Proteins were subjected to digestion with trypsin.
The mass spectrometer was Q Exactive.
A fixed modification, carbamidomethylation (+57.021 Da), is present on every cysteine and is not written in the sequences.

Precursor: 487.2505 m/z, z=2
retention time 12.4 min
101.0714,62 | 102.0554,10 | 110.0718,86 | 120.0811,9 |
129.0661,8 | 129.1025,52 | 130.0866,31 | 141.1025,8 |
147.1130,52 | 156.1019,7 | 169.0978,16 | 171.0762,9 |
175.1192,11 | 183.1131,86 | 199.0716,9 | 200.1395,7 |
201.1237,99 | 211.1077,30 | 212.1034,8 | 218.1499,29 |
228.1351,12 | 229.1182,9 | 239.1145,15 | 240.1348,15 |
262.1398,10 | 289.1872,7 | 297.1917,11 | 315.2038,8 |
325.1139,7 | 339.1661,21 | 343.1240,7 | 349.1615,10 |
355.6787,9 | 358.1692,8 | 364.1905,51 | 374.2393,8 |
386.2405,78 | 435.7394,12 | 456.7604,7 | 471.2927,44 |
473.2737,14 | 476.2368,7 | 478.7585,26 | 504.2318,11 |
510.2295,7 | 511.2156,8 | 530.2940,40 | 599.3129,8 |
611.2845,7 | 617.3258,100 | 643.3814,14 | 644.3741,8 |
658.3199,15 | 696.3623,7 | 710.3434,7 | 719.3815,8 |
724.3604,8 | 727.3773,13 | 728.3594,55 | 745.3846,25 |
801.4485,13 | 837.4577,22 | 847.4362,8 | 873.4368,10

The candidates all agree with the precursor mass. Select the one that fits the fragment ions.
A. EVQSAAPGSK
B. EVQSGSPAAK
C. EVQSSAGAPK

(B)
Matched ions (b and y): 5 for A, 9 for B and 6 for C.

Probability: 0.99
Identified fragments: 617.3258 [y7], 201.1237 [a2], 386.2405 [y4], 101.0714 [imm Q], 728.3594 [y8-NH3], 147.1130 [y1], 129.1025 [y1-H2O], 364.1905 [y8-H2O++], 530.2940 [y6], 130.0866 [y1-NH3], 211.1077 [b2-H2O], 218.1499 [y2], 745.3846 [y8], 339.1661 [b3-H2O], 169.0978 [internal PA], 240.1348 [internal PAA], 473.2737 [y5], 727.3773 [y8-H2O], 228.1351 [y5-H2O++], 102.0554 [a1], 229.1182 [b2], 599.3129 [y7-H2O], 141.1025 [internal PA-CO], 289.1872 [y3], 200.1395 [y2-H2O]
Likely also present: HTQHPGGLK/2 at m/z 487.76, with 239.1145 [b2], 374.2393 [y4], 471.2927 [y5], 504.2318 [b4], 837.4577 [y8]